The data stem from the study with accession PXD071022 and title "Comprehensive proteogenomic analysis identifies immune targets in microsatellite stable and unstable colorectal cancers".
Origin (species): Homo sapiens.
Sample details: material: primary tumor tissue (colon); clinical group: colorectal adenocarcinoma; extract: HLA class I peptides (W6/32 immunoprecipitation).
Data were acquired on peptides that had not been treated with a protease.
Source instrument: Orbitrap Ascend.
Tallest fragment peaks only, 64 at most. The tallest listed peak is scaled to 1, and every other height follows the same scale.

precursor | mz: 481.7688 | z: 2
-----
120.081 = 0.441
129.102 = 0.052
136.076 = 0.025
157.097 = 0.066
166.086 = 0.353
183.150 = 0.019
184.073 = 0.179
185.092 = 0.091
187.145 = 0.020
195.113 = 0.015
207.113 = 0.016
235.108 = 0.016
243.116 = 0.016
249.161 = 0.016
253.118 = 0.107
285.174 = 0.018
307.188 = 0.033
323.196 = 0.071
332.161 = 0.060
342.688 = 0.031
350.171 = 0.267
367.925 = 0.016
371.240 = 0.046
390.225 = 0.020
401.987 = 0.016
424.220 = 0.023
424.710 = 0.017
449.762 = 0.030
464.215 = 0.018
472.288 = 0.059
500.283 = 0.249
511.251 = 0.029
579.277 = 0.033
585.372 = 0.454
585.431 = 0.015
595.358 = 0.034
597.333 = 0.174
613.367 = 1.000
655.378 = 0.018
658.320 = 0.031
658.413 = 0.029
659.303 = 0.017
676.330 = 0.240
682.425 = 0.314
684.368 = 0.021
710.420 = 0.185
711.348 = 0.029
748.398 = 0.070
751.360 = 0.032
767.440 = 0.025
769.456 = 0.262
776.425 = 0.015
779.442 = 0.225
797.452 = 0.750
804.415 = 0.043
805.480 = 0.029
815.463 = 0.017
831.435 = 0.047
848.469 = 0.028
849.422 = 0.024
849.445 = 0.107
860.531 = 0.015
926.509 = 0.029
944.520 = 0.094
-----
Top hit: LTRELPSF
Confidence in the match: 0.99
Runners-up: -
PTMs: none | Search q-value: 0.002 | From protein: Protein S100-A4 (S100A4, P26447) | Position in protein: 38-45 | Protein's organism: Homo sapiens | Residues the ladder does not order: none
Peaks accounted for: 166.086 is y1+; 253.118 is y2+; 350.171 is y3+; 748.398 is y6+; 849.445 is y7+; 371.240 is b3+; 500.283 is b4+; 613.367 is b5+; 307.188 is b5++; 710.420 is b6+; 797.452 is b7+; 235.108 is y2-H2O+; 332.161 is y3-H2O+; 831.435 is y7-H2O+; 595.358 is b5-H2O+; 779.442 is b7-H2O+; 390.225 is b7-H2O++; 187.145 is a2+; 472.288 is a4+; 585.372 is a5+; 682.425 is a6+; 769.456 is a7+; 157.097 is internal PS-CO; 185.092 is internal PS; 120.081 is F immonium